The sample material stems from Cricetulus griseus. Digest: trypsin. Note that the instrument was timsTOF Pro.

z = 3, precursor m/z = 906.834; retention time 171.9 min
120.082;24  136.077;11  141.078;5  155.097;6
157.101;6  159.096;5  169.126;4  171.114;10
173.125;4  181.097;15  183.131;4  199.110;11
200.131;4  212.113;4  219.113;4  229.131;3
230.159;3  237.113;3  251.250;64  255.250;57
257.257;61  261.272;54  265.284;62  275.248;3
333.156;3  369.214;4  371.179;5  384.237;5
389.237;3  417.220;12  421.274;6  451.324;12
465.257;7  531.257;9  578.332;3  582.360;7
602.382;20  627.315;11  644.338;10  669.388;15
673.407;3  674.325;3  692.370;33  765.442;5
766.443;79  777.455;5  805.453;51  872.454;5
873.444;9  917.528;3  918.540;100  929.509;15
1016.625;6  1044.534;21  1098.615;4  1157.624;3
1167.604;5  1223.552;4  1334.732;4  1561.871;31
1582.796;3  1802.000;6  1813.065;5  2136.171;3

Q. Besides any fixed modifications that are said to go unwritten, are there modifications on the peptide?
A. Yes. Modification list: a TMTpro tag on the N-terminus, carbamidomethylation on C1 and a TMTpro tag on K18.

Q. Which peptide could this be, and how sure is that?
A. {"(tmtpro)-C(cam)LNIIPTFANLIDYPSMK(tmtpro)": "90%", "(tmtpro)-C(cam)LNIIPTFANIIDYPSMK(tmtpro)": "5%"}
These differ only by I and L, which have the same mass.

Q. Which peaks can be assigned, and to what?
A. 918.540 b5, 766.443 y4, 805.453 b4, 692.370 b3, 1561.871 b11, 120.082 imm F, 1044.534 y6, 669.388 y3, 929.509 y5, 451.324 y1, 136.077 imm Y, 644.338 int(PTFANL), 531.257 int(PTFAN), 582.360 y2, 465.257 y5(2+), 777.455 a4, 219.113 int(FA), 1334.732 b9, 578.332 b2, 333.156 int(FAN), 1157.624 y7

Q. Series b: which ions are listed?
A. b2, b3, b4, b5, b9 and b11.

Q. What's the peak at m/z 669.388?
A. m/z 669.388 = y3; the last 3 residues (SMK), charge 1+.